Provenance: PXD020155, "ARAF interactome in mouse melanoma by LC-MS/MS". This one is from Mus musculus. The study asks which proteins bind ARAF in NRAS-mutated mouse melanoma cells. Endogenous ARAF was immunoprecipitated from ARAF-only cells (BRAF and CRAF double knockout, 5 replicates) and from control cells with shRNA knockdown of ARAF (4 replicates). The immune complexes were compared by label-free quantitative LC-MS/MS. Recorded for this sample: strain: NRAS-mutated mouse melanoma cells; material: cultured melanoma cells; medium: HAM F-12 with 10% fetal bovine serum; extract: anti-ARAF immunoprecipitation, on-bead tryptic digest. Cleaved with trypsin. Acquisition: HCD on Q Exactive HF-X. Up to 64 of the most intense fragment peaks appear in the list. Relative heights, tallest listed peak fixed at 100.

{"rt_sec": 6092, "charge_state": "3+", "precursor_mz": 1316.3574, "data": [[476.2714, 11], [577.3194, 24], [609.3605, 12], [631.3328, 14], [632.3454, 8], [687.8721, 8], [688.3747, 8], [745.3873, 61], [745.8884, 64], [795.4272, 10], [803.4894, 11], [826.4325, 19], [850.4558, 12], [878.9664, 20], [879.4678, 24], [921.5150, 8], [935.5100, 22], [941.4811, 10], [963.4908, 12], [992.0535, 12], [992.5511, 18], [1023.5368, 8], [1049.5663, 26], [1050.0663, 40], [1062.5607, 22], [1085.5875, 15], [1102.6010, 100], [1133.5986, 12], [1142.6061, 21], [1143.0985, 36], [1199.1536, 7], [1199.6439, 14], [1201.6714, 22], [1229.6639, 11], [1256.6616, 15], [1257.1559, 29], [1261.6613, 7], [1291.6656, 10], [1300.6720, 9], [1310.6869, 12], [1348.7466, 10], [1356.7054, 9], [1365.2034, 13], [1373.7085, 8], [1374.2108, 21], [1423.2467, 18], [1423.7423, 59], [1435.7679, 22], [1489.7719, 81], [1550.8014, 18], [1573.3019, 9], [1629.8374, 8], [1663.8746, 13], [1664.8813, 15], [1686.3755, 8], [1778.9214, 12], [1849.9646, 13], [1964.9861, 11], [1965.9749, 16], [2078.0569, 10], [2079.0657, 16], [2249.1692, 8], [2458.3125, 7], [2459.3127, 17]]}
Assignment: AYQIRGHHVAQLDPLGILDADLDSFVPSDLITTIDK, 99%
Precursor error: +0.7 ppm | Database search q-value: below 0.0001 | Organism: Mus musculus
Fragment ions:
  476.2714 y4
  577.3194 y5
  609.3605 int. PLGILD
  631.3328 b11^2
  632.3454 b5
  687.8721 b12^2
  688.3747 b12^2 iso1
  745.3873 b13^2
  745.8884 b13^2 iso1
  803.4894 y7
  826.4325 b7
  850.4558 b15^2
  878.9664 b16^2
  879.4678 b16^2 iso1
  935.5100 b17^2
  963.4908 b8
  992.0535 b18^2
  992.5511 b18^2 iso1
  1049.5663 b19^2
  1050.0663 b19^2 iso1
  1062.5607 b9
  1085.5875 y10-NH3
  1102.6010 y10
  1133.5986 b10
  1142.6061 b21^2
  1143.0985 b21^2 iso1
  1199.1536 b22^2
  1201.6714 y11
  1229.6639 y23^2
  1256.6616 b23^2
  1257.1559 b23^2 iso1
  1261.6613 b11
  1291.6656 b24-NH3^2
  1310.6869 precursor-NH3^3
  1348.7466 y12
  1365.2034 b25-NH3^2
  1373.7085 b25^2
  1374.2108 b25^2 iso1
  1423.2467 b26^2
  1435.7679 y13
  1489.7719 b13
  1550.8014 y14
  1629.8374 y30^2
  1663.8746 y15
  1664.8813 y15 iso1
  1778.9214 y16
  1849.9646 y17
  1964.9861 y18
  1965.9749 y18 iso1
  2078.0569 y19
  2079.0657 y19 iso1
  2458.3125 y23
  2459.3127 y23 iso1